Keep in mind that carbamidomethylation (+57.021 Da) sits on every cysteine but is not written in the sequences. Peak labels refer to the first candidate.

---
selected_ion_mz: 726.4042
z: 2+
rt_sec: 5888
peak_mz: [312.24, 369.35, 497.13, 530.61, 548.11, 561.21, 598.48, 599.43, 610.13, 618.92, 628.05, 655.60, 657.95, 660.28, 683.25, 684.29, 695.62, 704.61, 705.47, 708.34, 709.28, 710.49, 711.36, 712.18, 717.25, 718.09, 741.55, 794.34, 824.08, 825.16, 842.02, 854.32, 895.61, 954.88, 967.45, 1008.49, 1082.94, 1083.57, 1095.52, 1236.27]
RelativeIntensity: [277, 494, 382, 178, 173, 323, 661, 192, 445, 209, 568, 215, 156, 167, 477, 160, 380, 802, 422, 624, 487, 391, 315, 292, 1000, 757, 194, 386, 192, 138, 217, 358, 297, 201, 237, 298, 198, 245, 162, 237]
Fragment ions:
312.24  y2
369.35  y3
497.13  y4
610.13  y5
794.34  y7
895.61  y8
1008.49  y9
561.21  y10^2
683.25  y12^2
1083.57  b10
717.25  precursor-18^2
Best hit: SNEILTAIIQGMR[Label:13C(6)]
Chance of being right: 99%
Not ruled out: -
Mods: a heavy SILAC label on R13 | Formula: C55[13C]6H108N18O20S | Monoisotopic mass: 1450.7909 Da | Precursor mass error: +2.0 ppm | Intensity explained: 33% | Cleavages seen: 9 of 12 | Source protein: Importin subunit beta-1 (Kpnb1, P70168) | Protein's organism: Mus musculus | Neutral mass: 1450.794 Da

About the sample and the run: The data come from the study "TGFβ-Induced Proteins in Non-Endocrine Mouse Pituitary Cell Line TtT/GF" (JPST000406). Sample source (organism): Mus musculus. Recorded for this sample: strain: TtT/GF; material: cultured cells; silac mix: vehicle (light) and TGFβ (heavy); fraction: fraction 7. Peptides were generated by digestion with trypsin. Which instrument? LTQ Orbitrap. Fragment m/z values are accurate only to about 0.5.